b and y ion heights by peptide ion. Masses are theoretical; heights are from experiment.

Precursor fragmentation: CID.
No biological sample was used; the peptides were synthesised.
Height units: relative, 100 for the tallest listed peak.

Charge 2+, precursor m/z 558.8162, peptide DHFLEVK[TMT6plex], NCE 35
253.093 Th, 69.0 [b2]
359.239 Th, 1.0 [y4++]
376.276 Th, 83.0 [y1]
400.162 Th, 93.0 [b3]
432.773 Th, 2.0 [y5++]
475.344 Th, 81.0 [y2]
501.303 Th, 38.0 [y6++]
513.246 Th, 45.0 [b4]
604.387 Th, 99.0 [y3]
642.288 Th, 55.0 [b5]
717.471 Th, 100.0 [y4]
741.357 Th, 44.0 [b6]
864.539 Th, 87.0 [y5]

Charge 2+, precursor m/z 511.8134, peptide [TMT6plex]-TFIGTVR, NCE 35
175.119 Th, 54.0 [y1]
274.187 Th, 6.0 [y2]
331.218 Th, 23.0 [b1]
375.235 Th, 7.0 [y3]
432.257 Th, 22.0 [y4]
478.286 Th, 32.0 [b2]
545.341 Th, 21.0 [y5]
591.370 Th, 50.0 [b3]
648.392 Th, 40.0 [b4]
692.409 Th, 55.0 [y6]
749.440 Th, 100.0 [b5]
848.508 Th, 62.0 [b6]

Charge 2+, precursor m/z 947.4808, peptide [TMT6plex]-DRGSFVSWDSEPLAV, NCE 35
345.197 Th, 3.0 [b1]
399.260 Th, 10.0 [y4]
489.764 Th, 2.0 [b7++]
501.298 Th, 1.0 [b2]
582.804 Th, 4.0 [b8++]
615.335 Th, 1.0 [y6]
640.317 Th, 85.0 [b9++]
645.352 Th, 1.0 [b4]
683.833 Th, 8.0 [b10++]
748.354 Th, 65.0 [b11++]
775.386 Th, 2.0 [y14++]
792.420 Th, 3.0 [b5]
796.881 Th, 34.0 [b12++]
853.423 Th, 86.0 [b13++]
888.941 Th, 100.0 [b14++]
891.489 Th, 16.0 [b6]
916.441 Th, 2.0 [y8]
978.521 Th, 4.0 [b7]
1164.600 Th, 6.0 [b8]
1279.627 Th, 24.0 [b9]
1366.659 Th, 3.0 [b10]
1495.702 Th, 32.0 [b11]
1549.765 Th, 4.0 [y14]

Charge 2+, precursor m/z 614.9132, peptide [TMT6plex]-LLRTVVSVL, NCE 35
231.170 Th, 2.0 [y2]
343.254 Th, 5.0 [b1]
357.247 Th, 2.0 [b4++]
387.248 Th, 10.0 [y7++]
406.781 Th, 3.0 [b5++]
443.790 Th, 2.0 [y8++]
456.338 Th, 10.0 [b2]
499.832 Th, 28.0 [b7++]
549.366 Th, 100.0 [b8++]
773.488 Th, 9.0 [y7]
812.556 Th, 2.0 [b5]
886.572 Th, 5.0 [y8]
911.624 Th, 5.0 [b6]
998.656 Th, 8.0 [b7]
1097.724 Th, 1.0 [b8]

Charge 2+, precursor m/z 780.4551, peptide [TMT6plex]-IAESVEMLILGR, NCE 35
232.140 Th, 2.0 [y2]
343.254 Th, 39.0 [b1]
345.224 Th, 7.0 [y3]
414.291 Th, 24.0 [b2]
458.309 Th, 9.0 [y4]
543.334 Th, 45.0 [b3]
571.393 Th, 7.0 [y5]
630.366 Th, 21.0 [b4]
702.433 Th, 51.0 [y6]
729.434 Th, 20.0 [b5]
831.476 Th, 19.0 [y7]
858.477 Th, 68.0 [b6]
930.544 Th, 16.0 [y8]
989.518 Th, 41.0 [b7]
1017.576 Th, 60.0 [y9]
1102.602 Th, 43.0 [b8]
1146.619 Th, 34.0 [y10]
1215.686 Th, 22.0 [b9]
1217.656 Th, 100.0 [y11]
1328.770 Th, 7.0 [b10]
1385.791 Th, 10.0 [b11]

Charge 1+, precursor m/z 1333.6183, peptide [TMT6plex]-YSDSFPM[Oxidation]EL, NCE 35
393.234 Th, 2.0 [b1]
480.266 Th, 5.0 [b2]
505.233 Th, 4.0 [y4]
595.292 Th, 54.0 [b3]
652.301 Th, 2.0 [y5]
682.325 Th, 25.0 [b4]
829.393 Th, 100.0 [b5]
926.446 Th, 4.0 [b6]
941.392 Th, 1.0 [y8]
1073.481 Th, 4.0 [b7]
1202.524 Th, 28.0 [b8]

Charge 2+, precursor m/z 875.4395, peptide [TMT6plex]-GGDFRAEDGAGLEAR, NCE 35
246.156 Th, 1.0 [y2]
344.213 Th, 1.0 [b2]
459.240 Th, 19.0 [b3]
488.283 Th, 2.0 [y4]
539.262 Th, 2.0 [b8++]
545.304 Th, 4.0 [y5]
572.789 Th, 2.0 [y11++]
603.291 Th, 3.0 [b10++]
606.308 Th, 1.0 [b4]
616.341 Th, 8.0 [y6]
631.802 Th, 4.0 [b11++]
646.323 Th, 38.0 [y12++]
673.363 Th, 98.0 [y7]
688.344 Th, 3.0 [b12++]
752.865 Th, 3.0 [b13++]
762.410 Th, 6.0 [b5]
788.390 Th, 8.0 [y8]
833.447 Th, 10.0 [b6]
917.432 Th, 3.0 [y9]
962.489 Th, 5.0 [b7]
988.469 Th, 8.0 [y10]
1077.516 Th, 100.0 [b8]
1134.538 Th, 2.0 [b9]
1144.571 Th, 1.0 [y11]
1262.596 Th, 2.0 [b11]
1291.639 Th, 12.0 [y12]
1375.680 Th, 3.0 [b12]
1504.723 Th, 13.0 [b13]
1575.760 Th, 5.0 [b14]